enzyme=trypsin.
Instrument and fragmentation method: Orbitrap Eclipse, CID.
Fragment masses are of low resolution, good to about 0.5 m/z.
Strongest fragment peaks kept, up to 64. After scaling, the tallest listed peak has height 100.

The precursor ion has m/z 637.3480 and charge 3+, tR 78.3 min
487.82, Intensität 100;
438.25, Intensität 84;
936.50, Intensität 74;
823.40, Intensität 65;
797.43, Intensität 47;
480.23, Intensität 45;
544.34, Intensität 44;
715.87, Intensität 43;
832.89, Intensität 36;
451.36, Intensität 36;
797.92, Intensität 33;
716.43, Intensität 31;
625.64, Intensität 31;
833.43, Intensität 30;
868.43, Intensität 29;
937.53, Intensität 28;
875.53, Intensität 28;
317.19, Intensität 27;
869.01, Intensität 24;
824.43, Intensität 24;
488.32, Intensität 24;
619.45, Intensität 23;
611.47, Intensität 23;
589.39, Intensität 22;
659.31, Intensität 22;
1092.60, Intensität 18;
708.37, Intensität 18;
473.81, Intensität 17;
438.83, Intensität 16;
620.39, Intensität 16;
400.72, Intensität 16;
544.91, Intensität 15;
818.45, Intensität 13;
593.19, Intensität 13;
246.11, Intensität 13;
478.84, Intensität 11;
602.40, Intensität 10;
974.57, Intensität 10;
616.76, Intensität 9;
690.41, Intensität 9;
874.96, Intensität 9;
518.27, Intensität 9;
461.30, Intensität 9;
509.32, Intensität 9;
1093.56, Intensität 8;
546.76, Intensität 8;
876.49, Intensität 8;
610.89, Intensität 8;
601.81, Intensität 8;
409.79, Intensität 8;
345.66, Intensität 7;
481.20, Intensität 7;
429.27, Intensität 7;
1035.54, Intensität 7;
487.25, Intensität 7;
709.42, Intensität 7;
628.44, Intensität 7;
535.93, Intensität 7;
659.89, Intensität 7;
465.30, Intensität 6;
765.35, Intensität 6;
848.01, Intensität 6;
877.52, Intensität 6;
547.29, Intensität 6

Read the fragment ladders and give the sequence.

The precursor ion at m/z 637.3480 carries charge 3+, so its neutral mass is 1909.022 Da.

Reading the y ions from the C-terminus, with water plus a proton (19.018) as the start:
y2 246.11: +227.09 = a gap that could be A + R, or L/I + N, or Q + V
y3 317.19: +71.08 = A
y4 480.23: +163.04 = Y
y6 708.37: +228.14 = a gap that could be D + L/I, or E + V, or M + P, or N + N
y7 823.40: +115.03 = D
y8 936.50: +113.10 = L/I
y9 1035.54: +99.04 = V
y10 1092.60: +57.06 = G
Going from the last y ion to the whole peptide (MH+): 817.43 = an unresolved gap

Take a proton (1.007) as the start and read the b series from the N-terminus:
b(n) 461.30: +460.29 = a gap that could be R, or G + V, after taking off the terminal +304.21
b(n) 589.39: +128.09 = Q
b(n) 690.41: +101.02 = T
b(n) 818.45: +128.04 = Q
b(n) 875.53: +57.08 = G
b(n) 974.57: +99.04 = V

These singly charged ions give only part of the sequence: <gap 460.29>QTQGVLD<gap 228.14>YA<gap 227.09>. L stands for leucine or isoleucine, which have the same mass.

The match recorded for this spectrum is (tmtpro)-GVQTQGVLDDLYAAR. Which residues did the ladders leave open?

Gap 460.29 -> (tmtpro)-GV (460.297)
Gap 228.14 -> DL (228.111)
Gap 227.09 -> AR (227.138)
Whole peptide: calculated 1909.023 Da, measured 1909.022.

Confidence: 99%
Identified fragments: 246.11 is y2; 317.19 is y3; 409.79 is b5²⁺; 438.25 is b6²⁺; 461.30 is b2; 478.84 is b7-H2O²⁺; 480.23 is y4; 481.20 is y4+i; 487.82 is b7²⁺; 509.32 is y9-H2O²⁺; 518.27 is y9²⁺; 544.34 is b8²⁺; 546.76 is y10²⁺; 589.39 is b3; 610.89 is y11²⁺; 659.31 is b10²⁺; 690.41 is b4; 708.37 is y6; 709.42 is y6+i; 715.87 is b11²⁺; 797.43 is b12²⁺; 818.45 is b5; 823.40 is y7; 824.43 is y7+i; 832.89 is b13²⁺; 868.43 is b14²⁺; 875.53 is b6; 876.49 is b6+i; 936.50 is y8; 937.53 is y8+i; 974.57 is b7; 1035.54 is y9; 1092.60 is y10; 1093.56 is y10+i